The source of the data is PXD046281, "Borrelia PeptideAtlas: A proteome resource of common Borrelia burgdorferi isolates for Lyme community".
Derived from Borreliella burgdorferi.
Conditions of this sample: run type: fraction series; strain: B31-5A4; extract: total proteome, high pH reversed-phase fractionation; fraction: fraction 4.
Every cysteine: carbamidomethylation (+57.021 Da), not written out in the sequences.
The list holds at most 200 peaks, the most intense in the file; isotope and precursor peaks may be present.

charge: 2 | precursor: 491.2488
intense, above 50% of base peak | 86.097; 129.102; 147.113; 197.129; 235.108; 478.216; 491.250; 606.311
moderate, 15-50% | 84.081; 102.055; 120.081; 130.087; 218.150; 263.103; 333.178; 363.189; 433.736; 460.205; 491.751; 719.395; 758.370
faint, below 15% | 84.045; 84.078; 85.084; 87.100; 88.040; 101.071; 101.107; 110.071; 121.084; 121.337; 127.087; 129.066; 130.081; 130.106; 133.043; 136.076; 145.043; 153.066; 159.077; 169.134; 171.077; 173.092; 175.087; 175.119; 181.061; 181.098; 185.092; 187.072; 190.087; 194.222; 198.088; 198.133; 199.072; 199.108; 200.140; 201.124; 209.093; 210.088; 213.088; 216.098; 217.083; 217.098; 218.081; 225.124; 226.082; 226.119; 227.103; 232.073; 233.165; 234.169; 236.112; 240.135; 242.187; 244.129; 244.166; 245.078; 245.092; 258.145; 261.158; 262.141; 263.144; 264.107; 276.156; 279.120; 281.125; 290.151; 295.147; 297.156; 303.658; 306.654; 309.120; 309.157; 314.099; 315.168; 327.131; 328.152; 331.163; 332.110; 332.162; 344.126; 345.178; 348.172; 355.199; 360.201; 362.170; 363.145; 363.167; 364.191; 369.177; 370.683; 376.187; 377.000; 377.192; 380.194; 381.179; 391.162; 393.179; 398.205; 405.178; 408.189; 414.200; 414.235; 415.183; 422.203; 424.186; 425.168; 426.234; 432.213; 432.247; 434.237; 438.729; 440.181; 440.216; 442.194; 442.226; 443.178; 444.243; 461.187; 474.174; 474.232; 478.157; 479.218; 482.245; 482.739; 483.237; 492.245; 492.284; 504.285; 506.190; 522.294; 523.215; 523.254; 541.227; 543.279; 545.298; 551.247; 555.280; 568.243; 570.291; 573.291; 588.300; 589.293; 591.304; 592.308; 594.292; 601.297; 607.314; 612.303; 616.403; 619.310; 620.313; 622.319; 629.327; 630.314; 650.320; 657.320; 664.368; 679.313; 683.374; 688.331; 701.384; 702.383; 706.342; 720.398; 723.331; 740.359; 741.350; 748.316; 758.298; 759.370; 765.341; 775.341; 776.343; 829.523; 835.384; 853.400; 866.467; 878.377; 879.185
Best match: DFIKN[Deamidated]SEK
Est. probability: 0.99
Modified residues: deamidation on N5
Theoretical neutral mass: 980.4815 Da
Precursor error: +1.6 ppm
Neutral mass: 980.483 Da
Stretches of unproven order: none
Fragment matches: 129.102 y1-H2O+ | 235.108 a2+ | 491.250 precursor++ | 478.216 y4+ | 86.097 L/I immonium | 606.311 y5+ | 147.113 y1+ | 263.103 b2+ | 719.395 y6+ | 84.081 K-NH3 immonium | 130.087 y1-NH3+ | 363.189 y3+ | 491.751 precursor++ iso1 | 120.081 F immonium | 102.055 E immonium | 433.736 y7++ | 460.205 y4-H2O+ | 588.300 y5-H2O+ | 360.201 y6++ | 84.045 E-H2O immonium | 607.314 y5+ iso1 | 236.112 a2+ iso1 | 479.218 y4+ iso1 | 720.398 y6+ iso1 | 482.739 precursor-NH3++ | 492.245 precursor++ iso2 | 233.165 internal FI-CO | 242.187 internal IK | 258.145 y2-H2O+ | 482.245 precursor-H2O++ | 276.156 y2+ | 701.384 y6-H2O+ | 434.237 y7++ iso1 | 88.040 a1+ | 199.072 internal SE-H2O | 264.107 b2+ iso1 | 483.237 precursor-NH3++ iso1 | 376.187 b3+ | 244.129 b4-NH3++ | 835.384 b7+ | 619.310 b5+ | 332.110 internal N[Deamidated]SE | 130.106 y1-H2O+ iso1 | 303.658 y5++ | 688.331 b6-H2O+ | 101.107 K immonium | 364.191 y3+ iso1 | 261.158 internal FI | 461.187 y4-NH3+ | 87.100 L/I immonium iso1 | 331.163 internal KN[Deamidated]S | 314.099 internal N[Deamidated]SE-H2O | 444.243 internal IKN[Deamidated]S | 345.178 y3-H2O+ | 706.342 b6+ | 504.285 b4+ | 601.297 b5-H2O+ | 377.192 b3+ iso1 | 245.092 b2-H2O+ | 702.383 y6-H2O+ iso1 | 866.467 y7+ | 295.147 y5-NH3++ | 620.313 b5+ iso1 | 85.084 K-NH3 immonium iso1 | 121.084 F immonium iso1 | 217.083 internal SE | 234.169 internal FI-CO iso1